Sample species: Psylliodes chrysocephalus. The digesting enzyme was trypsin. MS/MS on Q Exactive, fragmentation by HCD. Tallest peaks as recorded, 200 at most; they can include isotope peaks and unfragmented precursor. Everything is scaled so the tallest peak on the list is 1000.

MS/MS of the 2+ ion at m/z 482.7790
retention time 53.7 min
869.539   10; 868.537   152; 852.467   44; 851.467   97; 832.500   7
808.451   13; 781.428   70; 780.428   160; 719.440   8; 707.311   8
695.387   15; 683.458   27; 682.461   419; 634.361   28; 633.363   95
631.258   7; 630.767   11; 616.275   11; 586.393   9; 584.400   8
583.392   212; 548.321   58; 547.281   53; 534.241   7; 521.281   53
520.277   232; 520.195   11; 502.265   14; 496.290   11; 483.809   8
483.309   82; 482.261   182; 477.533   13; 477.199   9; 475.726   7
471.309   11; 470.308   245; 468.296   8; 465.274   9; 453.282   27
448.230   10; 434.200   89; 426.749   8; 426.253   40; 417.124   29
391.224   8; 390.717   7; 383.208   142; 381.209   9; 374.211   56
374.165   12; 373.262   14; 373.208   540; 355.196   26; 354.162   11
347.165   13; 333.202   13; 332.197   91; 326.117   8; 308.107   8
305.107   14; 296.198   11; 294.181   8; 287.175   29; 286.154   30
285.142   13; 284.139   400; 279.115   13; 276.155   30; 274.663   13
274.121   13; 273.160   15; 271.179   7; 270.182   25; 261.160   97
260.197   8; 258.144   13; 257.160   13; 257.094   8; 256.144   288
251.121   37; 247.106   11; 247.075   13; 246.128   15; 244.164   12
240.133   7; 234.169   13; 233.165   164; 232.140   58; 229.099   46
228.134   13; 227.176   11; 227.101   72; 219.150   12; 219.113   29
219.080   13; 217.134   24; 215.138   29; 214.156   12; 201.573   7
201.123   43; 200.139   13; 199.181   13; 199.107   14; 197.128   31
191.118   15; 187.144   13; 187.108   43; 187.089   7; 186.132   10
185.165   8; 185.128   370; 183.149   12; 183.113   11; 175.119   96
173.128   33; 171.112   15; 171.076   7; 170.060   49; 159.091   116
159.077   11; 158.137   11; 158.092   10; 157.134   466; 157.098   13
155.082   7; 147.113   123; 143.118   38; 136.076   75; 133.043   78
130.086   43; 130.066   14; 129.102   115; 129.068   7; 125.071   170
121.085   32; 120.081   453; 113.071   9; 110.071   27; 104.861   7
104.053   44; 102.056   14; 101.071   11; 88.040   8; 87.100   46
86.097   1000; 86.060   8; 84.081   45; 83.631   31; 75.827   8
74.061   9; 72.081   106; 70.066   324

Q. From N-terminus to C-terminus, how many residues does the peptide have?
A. Residue count: 8.

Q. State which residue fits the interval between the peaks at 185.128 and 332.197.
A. It works out to 147.069, which fits phenylalanine (F) (residue mass 147.068).

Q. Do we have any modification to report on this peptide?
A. Nope.

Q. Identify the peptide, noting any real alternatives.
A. LAFLFPEK (0.99)

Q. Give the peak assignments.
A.
ion	m/z
L/I immonium	86.10
y_3	373.21
a_2	157.13
F immonium	120.08
b_2	185.13
P immonium	70.07
y_4	520.28
int(FL-CO)	233.17
y_6	780.43
y_1	147.11
y_1-H2O	129.10
int(FL)	261.16
y_7	851.47
y_5	633.36
b_3	332.20
int(PE)	227.10
y_6+i	781.43
y_3+i	374.21
y_4+i	521.28
L/I immonium+i	87.10
K-NH3 immonium	84.08
y_7+i	852.47
y_1-NH3	130.09
F immonium+i	121.09
y_2	276.16
int(AF)	219.11
y_5+i	634.36
y_3-H2O	355.20
int(AF-CO)	191.12
E immonium	102.06
y_4-H2O	502.27
int(PE-CO)	199.11
int(FL-CO)+i	234.17
b_3+i	333.20
y_2-H2O	258.14
a_2+i	158.14
b_2+i	186.13
y_6^2	390.72

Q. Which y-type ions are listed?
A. y1, y2, y3, y4, y5, y6 and y7.